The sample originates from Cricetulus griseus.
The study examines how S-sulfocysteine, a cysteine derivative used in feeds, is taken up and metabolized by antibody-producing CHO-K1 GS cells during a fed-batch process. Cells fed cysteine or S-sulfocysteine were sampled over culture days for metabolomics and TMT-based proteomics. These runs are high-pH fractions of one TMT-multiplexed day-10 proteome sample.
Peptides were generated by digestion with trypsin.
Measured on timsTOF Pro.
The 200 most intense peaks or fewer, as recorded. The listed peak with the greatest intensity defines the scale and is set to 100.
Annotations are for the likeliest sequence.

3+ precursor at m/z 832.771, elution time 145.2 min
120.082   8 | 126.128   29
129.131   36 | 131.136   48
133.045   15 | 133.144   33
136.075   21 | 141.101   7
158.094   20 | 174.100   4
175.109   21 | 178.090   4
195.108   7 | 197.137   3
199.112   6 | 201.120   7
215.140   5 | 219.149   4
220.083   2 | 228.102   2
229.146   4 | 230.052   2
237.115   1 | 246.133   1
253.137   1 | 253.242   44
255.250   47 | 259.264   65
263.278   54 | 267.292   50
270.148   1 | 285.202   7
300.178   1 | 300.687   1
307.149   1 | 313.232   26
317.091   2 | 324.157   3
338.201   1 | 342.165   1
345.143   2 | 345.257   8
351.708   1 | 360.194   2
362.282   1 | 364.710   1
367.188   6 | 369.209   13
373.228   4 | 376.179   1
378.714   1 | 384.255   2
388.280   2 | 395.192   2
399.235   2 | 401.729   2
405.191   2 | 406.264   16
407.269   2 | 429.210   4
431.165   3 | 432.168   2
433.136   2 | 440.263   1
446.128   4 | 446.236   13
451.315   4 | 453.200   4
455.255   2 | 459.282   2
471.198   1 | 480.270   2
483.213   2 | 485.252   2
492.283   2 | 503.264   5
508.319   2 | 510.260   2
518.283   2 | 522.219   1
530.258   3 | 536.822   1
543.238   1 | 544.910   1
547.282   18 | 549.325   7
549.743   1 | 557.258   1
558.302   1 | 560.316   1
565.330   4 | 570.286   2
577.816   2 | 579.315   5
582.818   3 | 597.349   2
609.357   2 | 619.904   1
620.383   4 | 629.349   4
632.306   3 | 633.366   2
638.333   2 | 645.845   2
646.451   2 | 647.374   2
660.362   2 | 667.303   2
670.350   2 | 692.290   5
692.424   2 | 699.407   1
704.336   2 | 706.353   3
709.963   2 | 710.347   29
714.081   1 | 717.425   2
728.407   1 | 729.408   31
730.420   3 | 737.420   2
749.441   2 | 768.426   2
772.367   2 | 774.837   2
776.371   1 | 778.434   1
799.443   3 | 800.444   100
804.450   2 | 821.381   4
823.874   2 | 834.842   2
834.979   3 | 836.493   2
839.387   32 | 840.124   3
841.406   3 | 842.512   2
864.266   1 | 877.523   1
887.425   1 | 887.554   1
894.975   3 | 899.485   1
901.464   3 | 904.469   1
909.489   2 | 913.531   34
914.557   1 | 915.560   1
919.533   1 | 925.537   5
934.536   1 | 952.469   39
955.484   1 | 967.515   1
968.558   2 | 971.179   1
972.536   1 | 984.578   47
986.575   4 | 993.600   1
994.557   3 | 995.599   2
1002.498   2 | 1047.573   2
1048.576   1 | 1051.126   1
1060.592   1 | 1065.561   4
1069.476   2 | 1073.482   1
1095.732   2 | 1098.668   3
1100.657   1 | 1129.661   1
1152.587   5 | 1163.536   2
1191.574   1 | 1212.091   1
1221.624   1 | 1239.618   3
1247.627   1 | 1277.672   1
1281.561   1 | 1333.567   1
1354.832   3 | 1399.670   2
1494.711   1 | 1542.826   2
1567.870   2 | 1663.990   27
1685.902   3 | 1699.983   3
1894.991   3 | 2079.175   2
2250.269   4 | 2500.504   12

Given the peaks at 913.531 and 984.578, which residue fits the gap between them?
Taking the difference yields 71.047, in agreement with alanine (A), residue mass 71.037.

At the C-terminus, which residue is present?
Arginine (R)

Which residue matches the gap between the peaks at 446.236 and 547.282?
Measured gap 101.046 versus residue mass 101.048: a match to threonine (T).

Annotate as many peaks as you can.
{"446.236": "y4", "547.282": "y5 +T", "710.347": "y6 +Y", "839.387": "y7 +E", "952.469": "y8 +L", "1065.561": "y9 +L", "1152.587": "y10 +S", "1239.618": "y11 +S", "406.264": "b1 +(+304.21)-T", "729.408": "b4 +PPE", "800.444": "b5 +A", "913.531": "b6 +I", "984.578": "b7 +A", "158.094": "y1-NH3", "429.210": "y4-NH3", "530.258": "y5-NH3", "821.381": "y7-H2O", "1494.711": "y13-H2O", "324.157": "int. PPE", "395.192": "int. PPEA", "579.315": "int. PPEAIA", "136.075": "Y immonium", "126.128": "reporter", "129.131": "reporter", "131.136": "reporter", "133.144": "reporter", "407.269": "b1 13C"}

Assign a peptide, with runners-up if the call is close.
(+304.21)-TPPEAIALC(+57.02)SSLLEYTPSSR, 99%

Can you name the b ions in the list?
b1, b4, b5, b6 and b7.

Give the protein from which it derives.
Glycogen synthase kinase-3 alpha (I79_016912, G3I0M4), residues 464 to 483 (not unique: other genes encoding it, 3).

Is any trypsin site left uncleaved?
Missed sites: 0.

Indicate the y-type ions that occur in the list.
y4, y5, y6, y7, y8, y9, y10 and y11.